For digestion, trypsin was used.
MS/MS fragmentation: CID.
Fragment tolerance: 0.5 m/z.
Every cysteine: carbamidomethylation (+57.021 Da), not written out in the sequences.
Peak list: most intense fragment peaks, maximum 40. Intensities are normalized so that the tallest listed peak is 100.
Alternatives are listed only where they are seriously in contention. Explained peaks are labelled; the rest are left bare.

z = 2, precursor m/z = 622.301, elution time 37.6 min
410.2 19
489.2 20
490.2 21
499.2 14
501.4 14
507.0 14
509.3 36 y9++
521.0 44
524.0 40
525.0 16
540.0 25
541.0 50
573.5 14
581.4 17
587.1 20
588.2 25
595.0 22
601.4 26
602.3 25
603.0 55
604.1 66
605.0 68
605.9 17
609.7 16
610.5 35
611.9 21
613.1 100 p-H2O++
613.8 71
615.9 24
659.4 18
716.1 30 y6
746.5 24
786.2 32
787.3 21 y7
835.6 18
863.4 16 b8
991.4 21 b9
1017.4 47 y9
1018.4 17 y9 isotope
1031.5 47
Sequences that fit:
  LITEADGYQPH	99%
Molecular formula: C55H82N14O19
Calculated monoisotopic mass: 1242.5881 Da
Backbone bonds with an ion: 5 of 10
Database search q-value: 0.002
Order not shown by the fragments: T3-E4, D6-Y8, P10-H11